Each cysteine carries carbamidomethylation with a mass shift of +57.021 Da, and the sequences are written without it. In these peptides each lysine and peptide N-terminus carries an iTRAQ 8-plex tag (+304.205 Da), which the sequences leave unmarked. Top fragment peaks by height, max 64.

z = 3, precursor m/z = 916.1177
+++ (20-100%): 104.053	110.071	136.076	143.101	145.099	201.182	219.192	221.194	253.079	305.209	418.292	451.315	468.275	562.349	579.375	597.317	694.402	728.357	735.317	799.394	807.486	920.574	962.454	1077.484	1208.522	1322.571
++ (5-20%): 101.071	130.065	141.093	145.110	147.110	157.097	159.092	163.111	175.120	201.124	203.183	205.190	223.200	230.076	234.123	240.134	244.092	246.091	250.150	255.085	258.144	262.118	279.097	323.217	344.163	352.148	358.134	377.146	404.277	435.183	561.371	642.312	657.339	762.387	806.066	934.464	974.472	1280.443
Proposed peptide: YEMAYDMNFNDQLLDQK, secure
Modifications: only the fixed ones
Calculated mass: 2745.3240 Da
Explained intensity: 54%
Bonds covered: 13 of 16
Protein match: Beta-1,3-glucan-binding protein (C7M84_006714, A0A3R7PKG4)
Residues: 2167-2183
Neutral mass: 2745.331 Da
Order taken from the database: F9-Q12
What each peak is:
mz,ion
101.071,Imm-Q
104.053,Imm-M
136.076,Imm-Y
230.076,int(ND)
234.123,int(NF-CO)
244.092,int(DQ)
246.091,int(MN)
262.118,int(NF)
279.097,int(YD)
358.134,int(NDQ)
377.146,int(FND)
451.315,y_1+
468.275,b_1+
562.349,y_2-NH3+
579.375,y_2+
597.317,b_2+
694.402,y_3+
728.357,b_3+
799.394,b_4+
807.486,y_4+
920.574,y_5+
934.464,a_5+
962.454,b_5+
974.472,y_13++
1077.484,b_6+
1208.522,b_7+
1322.571,b_8+

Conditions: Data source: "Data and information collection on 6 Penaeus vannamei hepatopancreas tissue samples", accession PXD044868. Taxon: Penaeus vannamei. Recorded for this sample: material: hepatopancreas; treatment: white spot syndrome virus infection; time: 12 h post infection. Proteolysis was carried out with trypsin. The mass spectrometer used for acquisition was Q Exactive HF.